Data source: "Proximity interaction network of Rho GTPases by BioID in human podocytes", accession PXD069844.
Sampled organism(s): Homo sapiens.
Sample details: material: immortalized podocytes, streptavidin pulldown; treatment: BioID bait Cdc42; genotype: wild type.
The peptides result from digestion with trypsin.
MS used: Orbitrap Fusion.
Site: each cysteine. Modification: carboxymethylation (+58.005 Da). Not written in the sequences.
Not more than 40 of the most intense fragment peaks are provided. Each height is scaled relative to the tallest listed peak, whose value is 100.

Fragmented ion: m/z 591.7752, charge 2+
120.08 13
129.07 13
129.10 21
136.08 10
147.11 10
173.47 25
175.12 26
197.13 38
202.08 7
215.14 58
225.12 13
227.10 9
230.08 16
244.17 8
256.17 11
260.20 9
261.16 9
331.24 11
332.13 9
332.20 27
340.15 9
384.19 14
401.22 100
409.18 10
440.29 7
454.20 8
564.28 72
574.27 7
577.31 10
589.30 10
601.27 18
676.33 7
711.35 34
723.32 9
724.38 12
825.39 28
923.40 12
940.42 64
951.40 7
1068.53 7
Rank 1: EIDNFYPER [99%]
Mods: none; Molecular formula: C53H75N13O18; Precursor mass error: +0.5 ppm; Share of listed intensity explained: 65%; Bonds covered: 6 of 8; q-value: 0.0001; Source protein: Protein phosphatase Slingshot homolog 3 (SSH3, Q8TE77); Protein positions: 364-372; Order not fixed by the main ion series: E1-I2, P7-E8
Labelled peaks:
F immonium: 120.08
Y immonium: 136.08
y1: 175.12
int(DN-CO): 202.08
a2: 215.14
b2-H2O: 225.12
int(PE): 227.10
int(DN): 230.08
b3-H2O: 340.15
y3-NH3: 384.19
y3: 401.22
b4-H2O: 454.20
y4: 564.28
b5-H2O: 601.27
y5: 711.35
y6: 825.39
y7-NH3: 923.40
y7: 940.42